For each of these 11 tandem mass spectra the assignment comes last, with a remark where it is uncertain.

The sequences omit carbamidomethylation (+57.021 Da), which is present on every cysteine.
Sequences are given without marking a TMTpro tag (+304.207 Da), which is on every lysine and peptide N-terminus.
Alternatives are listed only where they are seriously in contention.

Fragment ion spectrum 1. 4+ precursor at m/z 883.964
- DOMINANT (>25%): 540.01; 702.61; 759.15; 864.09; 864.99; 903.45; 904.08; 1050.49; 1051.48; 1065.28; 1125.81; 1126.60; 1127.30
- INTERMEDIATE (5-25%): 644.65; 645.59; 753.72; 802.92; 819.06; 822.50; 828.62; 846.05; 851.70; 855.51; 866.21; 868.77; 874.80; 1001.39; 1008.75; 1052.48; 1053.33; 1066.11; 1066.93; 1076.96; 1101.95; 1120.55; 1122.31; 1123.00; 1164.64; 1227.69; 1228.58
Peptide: NINKPLDISSDPLN[Deamidated]QSHPSGMLCVMR - possible; alternatively NINKPLDISSDPLNQSHPSGMLCVMR as its M+1 isotope - unlikely; alternatively N[Deamidated]INKPLDISSDPLNQSHPSGMLCVMR - unlikely; alternatively NIN[Deamidated]KPLDISSDPLNQSHPSGMLCVMR - unlikely
Ions assigned under the best match:
- y9, 1050.49
- y19^2+, 1065.28
- y20^2+, 1123.00
- y24^3+, 1001.39
- b4^2+, 540.01
- b7^2+, 702.61
- b10^2+, 846.05
- b11^2+, 903.45
- b17^3+, 828.62
- b25^3+, 1120.55
- b16-H2O^2+, 1164.64
- b8^2+ or y13^2+, 759.15
- b13^2+ or y18^2+, 1008.75
- y9 M+1, 1051.48

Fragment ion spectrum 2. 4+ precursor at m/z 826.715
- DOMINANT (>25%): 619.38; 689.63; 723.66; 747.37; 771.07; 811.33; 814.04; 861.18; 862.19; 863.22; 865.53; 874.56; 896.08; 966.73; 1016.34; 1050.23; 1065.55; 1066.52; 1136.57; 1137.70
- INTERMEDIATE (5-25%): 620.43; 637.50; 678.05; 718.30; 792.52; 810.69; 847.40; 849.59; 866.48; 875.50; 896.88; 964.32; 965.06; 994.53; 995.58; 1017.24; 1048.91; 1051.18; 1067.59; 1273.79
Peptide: QLNVN[Deamidated]AKPFVPNVHAAEFVPSFLR - possible; alternatively QLN[Deamidated]VNAKPFVPNVHAAEFVPSFLR - unlikely; alternatively Q[Deamidated]LNVNAKPFVPNVHAAEFVPSFLR - unlikely
Ions assigned under the best match:
- y5, 619.38
- y6, 718.30
- y7, 865.53
- y8, 994.53
- y9, 1065.55
- y10, 1136.57
- y14^2+, 792.52
- y17^2+, 964.32
- b5, 874.56
- b7^2+, 689.63
- b10^2+, 861.18
- b12^2+, 966.73
- b13^2+, 1016.34
- b14^3+, 723.66
- b15^3+, 747.37
- b16^3+, 771.07
- b17^3+, 814.04
- b19^3+, 896.08
- y7-H2O, 847.40
- y12-H2O^2+, 678.05
- y5 M+1, 620.43
- y7 M+1, 866.48
- b5 M+1, 875.50
- y8 M+1, 995.58
- y9 M+1, 1066.52
- y10 M+1, 1137.70

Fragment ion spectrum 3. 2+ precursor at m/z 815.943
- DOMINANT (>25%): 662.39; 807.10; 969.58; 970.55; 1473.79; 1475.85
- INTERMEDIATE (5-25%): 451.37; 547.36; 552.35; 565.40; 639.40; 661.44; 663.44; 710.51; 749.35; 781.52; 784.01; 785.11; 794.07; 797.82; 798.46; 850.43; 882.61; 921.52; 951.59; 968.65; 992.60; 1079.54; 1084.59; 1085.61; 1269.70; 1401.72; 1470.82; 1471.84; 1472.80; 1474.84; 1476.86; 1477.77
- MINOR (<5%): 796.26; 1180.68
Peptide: GGQN[Deamidated]STAASTK - confident
Ions assigned:
- y1, 451.37
- y2, 552.35
- y3, 639.40
- y4, 710.51
- y5, 781.52
- y6, 882.61
- y7, 969.58
- y8, 1084.59
- y10, 1269.70
- b3, 547.36
- b4, 662.39
- b5, 749.35
- b6, 850.43
- b7, 921.52
- b8, 992.60
- b9, 1079.54
- b10, 1180.68
- y7-H2O, 951.59
- prec-H2O^2+, 807.10
- b4 M+1, 663.44
- y7 M+1, 970.55
- y8 M+1, 1085.61

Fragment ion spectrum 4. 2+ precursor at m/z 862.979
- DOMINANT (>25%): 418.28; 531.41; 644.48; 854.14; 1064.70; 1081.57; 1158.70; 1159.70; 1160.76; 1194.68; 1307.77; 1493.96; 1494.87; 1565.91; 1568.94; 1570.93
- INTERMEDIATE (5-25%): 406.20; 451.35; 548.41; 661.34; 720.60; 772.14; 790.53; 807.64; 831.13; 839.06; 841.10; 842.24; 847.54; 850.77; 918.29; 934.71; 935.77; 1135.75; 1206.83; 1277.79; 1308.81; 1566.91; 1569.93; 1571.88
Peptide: LILYQEAAATN[Deamidated]GR - confident
Ions assigned:
- y7, 661.34
- y8, 790.53
- y10, 1081.57
- y11, 1194.68
- y12, 1307.77
- b1, 418.28
- b2, 531.41
- b3, 644.48
- b4, 807.64
- b5, 935.77
- b6, 1064.70
- b7, 1135.75
- b8, 1206.83
- b9, 1277.79
- b11, 1493.96
- prec-H2O^2+, 854.14
- y12 M+1, 1308.81
- b11 M+1, 1494.87

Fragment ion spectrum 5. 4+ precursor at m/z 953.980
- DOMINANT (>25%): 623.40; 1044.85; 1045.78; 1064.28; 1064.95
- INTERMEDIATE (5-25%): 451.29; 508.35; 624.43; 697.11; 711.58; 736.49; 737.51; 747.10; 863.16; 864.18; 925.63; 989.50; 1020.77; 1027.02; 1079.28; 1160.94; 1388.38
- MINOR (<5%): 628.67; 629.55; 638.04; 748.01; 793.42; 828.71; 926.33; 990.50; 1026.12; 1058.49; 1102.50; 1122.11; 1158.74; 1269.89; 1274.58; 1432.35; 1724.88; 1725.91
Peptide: ACLSGYCSAFAYKPMNCALSSQLN[Deamidated]GK as its M+1 isotope - probable
Ions assigned:
- y1, 451.29
- y3, 623.40
- y4, 736.49
- y13, 1724.88
- y13^2+, 863.16
- y14^2+, 1079.28
- y17^2+, 1269.89
- b5, 793.42
- b9, 1274.58
- b10^2+, 711.58
- b11^2+, 747.10
- b13^2+, 1044.85
- b15^2+, 1158.74
- y3 M+1, 624.43
- y4 M+1, 737.51
- y13 M+1, 1725.91

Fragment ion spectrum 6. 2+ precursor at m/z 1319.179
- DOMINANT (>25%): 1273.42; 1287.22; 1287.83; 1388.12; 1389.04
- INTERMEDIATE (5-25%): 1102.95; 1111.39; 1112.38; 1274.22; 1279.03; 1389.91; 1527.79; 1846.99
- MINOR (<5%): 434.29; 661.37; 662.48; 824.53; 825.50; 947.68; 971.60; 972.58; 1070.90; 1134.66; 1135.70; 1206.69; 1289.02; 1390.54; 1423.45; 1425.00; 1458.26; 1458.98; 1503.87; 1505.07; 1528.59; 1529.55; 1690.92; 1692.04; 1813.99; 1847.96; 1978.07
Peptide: EPM[Oxidation]IGVN[Deamidated]QELAYFYPELFR - unlikely; alternatively EPM[Oxidation]IGVNQ[Deamidated]ELAYFYPELFR - unlikely
Ions assigned under the best match:
- y6, 824.53
- y7, 971.60
- y8, 1134.66
- y13, 1690.92
- y15, 1846.99
- b1, 434.29
- b6, 947.68
- b11, 1503.87
- b13, 1813.99
- b11 M+1, 1505.07
- y13 M+1, 1692.04
- y15 M+1, 1847.96

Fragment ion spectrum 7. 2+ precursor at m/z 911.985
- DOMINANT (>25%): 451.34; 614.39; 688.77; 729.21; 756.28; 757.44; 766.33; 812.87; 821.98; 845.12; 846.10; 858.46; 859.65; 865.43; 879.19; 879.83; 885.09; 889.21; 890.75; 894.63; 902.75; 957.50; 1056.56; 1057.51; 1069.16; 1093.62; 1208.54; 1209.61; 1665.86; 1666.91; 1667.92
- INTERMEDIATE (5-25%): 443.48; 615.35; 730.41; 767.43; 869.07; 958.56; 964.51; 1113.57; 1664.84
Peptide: SMQDVVEDYK as its M+1 isotope - confident
Ions assigned:
- y1, 451.34
- y2, 614.39
- y3, 729.21
- y4, 858.46
- y5, 957.50
- y6, 1056.56
- b4, 766.33
- b5, 865.43
- b6, 964.51
- b7, 1093.62
- b8, 1208.54
- prec-H2O^2+, 902.75
- y2 M+1, 615.35
- b4 M+1, 767.43
- y5 M+1, 958.56
- y6 M+1, 1057.51
- b8 M+1, 1209.61

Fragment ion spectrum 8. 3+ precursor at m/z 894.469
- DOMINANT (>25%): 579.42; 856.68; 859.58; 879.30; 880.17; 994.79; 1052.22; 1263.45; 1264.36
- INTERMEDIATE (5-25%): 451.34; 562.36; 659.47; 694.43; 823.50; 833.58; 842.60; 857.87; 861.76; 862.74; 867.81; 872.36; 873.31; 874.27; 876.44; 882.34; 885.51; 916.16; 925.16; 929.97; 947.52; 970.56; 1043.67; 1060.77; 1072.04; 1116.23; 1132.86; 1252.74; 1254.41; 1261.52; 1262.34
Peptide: LAASGEGGLQELSGHFEN[Deamidated]QK - probable
Ions assigned:
- y1, 451.34
- y2, 579.42
- y3, 694.43
- y4, 823.50
- y5, 970.56
- y14^2+, 925.16
- y19^2+, 1132.86
- b6, 833.58
- b8, 947.52
- b9, 1060.77
- b11^2+, 659.47
- b15^2+, 856.68
- b16^2+, 929.97
- b17^2+, 994.79
- b18^2+, 1052.22
- b19^2+, 1116.23
- y2-NH3, 562.36
- y14-H2O^2+, 916.16

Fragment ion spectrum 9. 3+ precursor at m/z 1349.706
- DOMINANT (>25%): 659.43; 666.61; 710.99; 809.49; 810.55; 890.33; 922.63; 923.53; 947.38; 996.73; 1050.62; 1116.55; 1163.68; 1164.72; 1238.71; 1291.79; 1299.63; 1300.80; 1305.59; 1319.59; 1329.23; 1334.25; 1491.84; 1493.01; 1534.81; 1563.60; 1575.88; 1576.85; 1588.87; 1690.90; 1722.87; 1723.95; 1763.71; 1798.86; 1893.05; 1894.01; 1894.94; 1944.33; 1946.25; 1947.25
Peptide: FQSAAIGALQEASEAYLVGLFEDTN[Deamidated]LCAIHAK - likely
Ions assigned:
- y3, 659.43
- y7, 1116.55
- y11, 1576.85
- y12, 1723.95
- y14, 1894.01
- y25^2+, 1534.81
- y26^2+, 1563.60
- y29^2+, 1690.90
- b5, 809.49
- b6, 922.63
- b8, 1050.62
- b9, 1163.68
- b10, 1291.79
- b12, 1491.84
- b22^2+, 1300.80
- b30^2+, 1763.71
- b31^2+ or y31^2+, 1798.86
- b5 M+1, 810.55
- b9 M+1, 1164.72
- b12 M+1, 1493.01
- y14 M+1, 1894.94

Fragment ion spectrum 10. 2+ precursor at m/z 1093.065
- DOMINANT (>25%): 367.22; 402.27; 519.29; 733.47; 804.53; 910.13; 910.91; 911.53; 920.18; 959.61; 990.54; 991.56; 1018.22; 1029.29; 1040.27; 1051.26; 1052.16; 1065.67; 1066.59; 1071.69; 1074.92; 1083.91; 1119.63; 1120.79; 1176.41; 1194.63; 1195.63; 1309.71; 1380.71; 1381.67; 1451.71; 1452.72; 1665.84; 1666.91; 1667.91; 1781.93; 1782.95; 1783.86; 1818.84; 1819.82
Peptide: VDTIAADESFSQVDLGGR as its M+1 isotope - probable
Ions assigned:
- y4, 402.27
- y10, 1065.67
- y11, 1194.63
- y12, 1309.71
- y13, 1380.71
- y14, 1451.71
- y16, 1665.84
- b2, 519.29
- b4, 733.47
- b5, 804.53
- b7, 990.54
- b8, 1119.63
- b13, 1667.91
- prec-H2O^2+, 1083.91
- b7 M+1, 991.56
- y10 M+1, 1066.59
- y11 M+1, 1195.63
- y14 M+1, 1452.72

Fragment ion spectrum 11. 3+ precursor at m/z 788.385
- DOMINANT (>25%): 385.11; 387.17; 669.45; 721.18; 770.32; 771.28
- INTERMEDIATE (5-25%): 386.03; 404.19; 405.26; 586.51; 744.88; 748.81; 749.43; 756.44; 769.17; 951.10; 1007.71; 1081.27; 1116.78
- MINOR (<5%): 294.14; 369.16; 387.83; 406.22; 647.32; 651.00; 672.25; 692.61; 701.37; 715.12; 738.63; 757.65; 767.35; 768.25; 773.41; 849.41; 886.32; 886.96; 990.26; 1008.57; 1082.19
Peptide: SDLEMQYETLQEELM[Oxidation]AL - probable
Ions assigned:
- y6, 721.18
- y7, 849.41
- b4, 749.43
- b8^2+, 651.00
- b9^2+, 701.37
- b13^2+, 951.10
- b14^2+, 1007.71
- b15^2+, 1081.27
- b16^2+, 1116.78
- b10-H2O^2+, 748.81

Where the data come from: The specimen is from Homo sapiens. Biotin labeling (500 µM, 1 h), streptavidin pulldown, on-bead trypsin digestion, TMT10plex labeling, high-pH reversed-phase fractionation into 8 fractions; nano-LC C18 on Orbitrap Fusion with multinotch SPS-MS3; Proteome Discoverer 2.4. The sample: strain: HEK293A; material: cells; extract: streptavidin pulldown of biotinylated proteins; multiplexed conditions: Galphaq(Q209L)-TurboID, Galphaq(wild type)-TurboID, TurboID-CaaX control. Peptides were generated by digestion with trypsin. Fragmentation: CID; instrument: Orbitrap Fusion. Fragments were measured at unit resolution, so match them within 0.5 m/z.